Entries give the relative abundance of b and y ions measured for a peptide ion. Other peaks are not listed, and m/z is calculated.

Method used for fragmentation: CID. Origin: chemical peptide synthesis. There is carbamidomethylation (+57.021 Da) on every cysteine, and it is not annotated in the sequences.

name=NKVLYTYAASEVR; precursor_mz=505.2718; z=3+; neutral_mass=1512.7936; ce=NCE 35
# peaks
[175.119, 45] = y1
[202.119, 23] = y3++
[228.152, 11] = b4++
[243.145, 18] = b2
[274.187, 108] = y2
[281.153, 52] = y5++
[316.672, 86] = y6++
[342.214, 26] = b3
[360.208, 50] = b6++
[398.203, 137] = y7++
[403.230, 159] = y3
[441.740, 285] = b7++
[448.727, 72] = y8++
[455.298, 96] = b4
[477.258, 999] = b8++
[490.262, 519] = y4
[512.777, 64] = b9++
[530.259, 88] = y9++
[556.293, 168] = b10++
[561.299, 625] = y5
[618.361, 66] = b5
[620.814, 251] = b11++
[632.336, 299] = y6
[636.335, 57] = y11++
[670.348, 145] = b12++
[719.409, 115] = b6
[795.400, 43] = y7
[882.472, 105] = b7
[896.447, 28] = y8
[953.509, 52] = b8
[1024.546, 16] = b9

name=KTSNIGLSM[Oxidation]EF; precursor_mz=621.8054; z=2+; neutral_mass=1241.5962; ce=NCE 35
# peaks
[230.150, 10] = b2
[272.658, 1] = b5++
[295.129, 40] = y2
[301.169, 1] = b6++
[317.182, 15] = b3
[357.711, 1] = b7++
[401.227, 2] = b8++
[431.225, 48] = b4
[442.164, 91] = y3
[474.745, 28] = b9++
[529.196, 659] = y4
[539.266, 376] = b10++
[544.309, 505] = b5
[601.330, 52] = b6
[642.280, 56] = y5
[699.302, 460] = y6
[714.414, 999] = b7
[801.446, 125] = b8
[812.386, 118] = y7
[926.429, 35] = y8
[948.482, 189] = b9
[1013.461, 30] = y9
[1077.525, 94] = b10
[1114.509, 7] = y10

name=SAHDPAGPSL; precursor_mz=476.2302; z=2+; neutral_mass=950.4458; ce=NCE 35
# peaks
[159.076, 4] = b2
[219.134, 32] = y2
[254.611, 1] = b5++
[296.135, 27] = b3
[316.187, 329] = y3
[318.640, 1] = b7++
[367.167, 156] = b8++
[373.208, 270] = y4
[397.196, 76] = y8++
[410.683, 999] = b9++
[411.162, 999] = b4
[444.245, 103] = y5
[508.215, 10] = b5
[541.298, 152] = y6
[579.252, 382] = b6
[636.274, 446] = b7
[656.325, 34] = y7
[733.326, 22] = b8
[793.384, 12] = y8
[820.358, 87] = b9
[864.421, 1] = y9

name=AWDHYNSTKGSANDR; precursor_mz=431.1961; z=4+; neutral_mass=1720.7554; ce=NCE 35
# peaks
[175.119, 17] = y1
[238.117, 1] = y4++
[255.608, 4] = b4++
[258.124, 88] = b2
[281.633, 2] = y5++
[290.146, 7] = y2
[310.143, 5] = y6++
[312.490, 3] = y9+++
[337.140, 6] = b5++
[373.151, 6] = b3
[374.191, 9] = y7++
[387.509, 8] = b10+++
[394.162, 10] = b6++
[404.189, 16] = y3
[404.858, 28] = y11+++
[416.520, 17] = b11+++
[424.715, 39] = y8++
[437.678, 1] = b7++
[440.199, 1] = b12+++
[450.545, 32] = y12+++
[468.231, 45] = y9++
[478.213, 17] = b13+++
[488.201, 4] = b8++
[488.887, 999] = y13+++
[510.210, 23] = b4
[516.555, 18] = b14+++
[525.252, 28] = y10++
[550.913, 424] = y14+++
[562.258, 3] = y5
[606.784, 27] = y11++
[619.279, 10] = y6
[659.794, 10] = b12++
[673.273, 2] = b5
[675.313, 7] = y12++
[732.827, 3] = y13++
[747.374, 2] = y7
[774.329, 1] = b14++
[787.316, 1] = b6
[975.396, 1] = b8

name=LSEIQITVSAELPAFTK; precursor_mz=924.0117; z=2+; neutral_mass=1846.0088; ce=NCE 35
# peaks
[330.166, 40] = b3
[395.229, 49] = y3
[443.250, 49] = b4
[466.266, 24] = y4
[482.261, 11] = y9++
[563.319, 827] = y5
[571.309, 113] = b5
[582.319, 9] = y11++
[638.861, 11] = y12++
[676.403, 280] = y6
[684.393, 180] = b6
[702.890, 31] = y13++
[759.432, 35] = y14++
[785.440, 100] = b7
[805.445, 333] = y7
[867.470, 91] = y16++
[876.483, 418] = y8
[884.509, 327] = b8
[963.515, 999] = y9
[971.541, 111] = b9
[1042.578, 68] = b10
[1062.583, 346] = y10
[1163.631, 826] = y11
[1171.620, 207] = b11
[1276.715, 331] = y12
[1284.705, 431] = b12
[1381.757, 24] = b13
[1404.773, 205] = y13
[1452.794, 45] = b14
[1517.857, 40] = y14
[1599.863, 67] = b15
[1646.900, 2] = y15
[1700.911, 36] = b16

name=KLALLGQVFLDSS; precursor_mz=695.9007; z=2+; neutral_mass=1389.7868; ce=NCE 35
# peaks
[193.082, 1] = y2
[242.186, 16] = b2
[308.109, 77] = y3
[313.223, 70] = b3
[412.274, 7] = b8++
[421.193, 86] = y4
[426.307, 185] = b4
[485.808, 58] = b9++
[539.392, 592] = b5
[542.350, 70] = b10++
[568.261, 366] = y5
[596.413, 75] = b6
[599.863, 567] = b11++
[643.379, 999] = b12++
[667.330, 298] = y6
[724.472, 259] = b7
[795.388, 36] = y7
[823.540, 686] = b8
[852.410, 379] = y8
[965.494, 203] = y9
[970.608, 459] = b9
[1078.578, 133] = y10
[1083.693, 618] = b10
[1149.615, 45] = y11
[1198.719, 281] = b11
[1262.699, 2] = y12
[1285.751, 7] = b12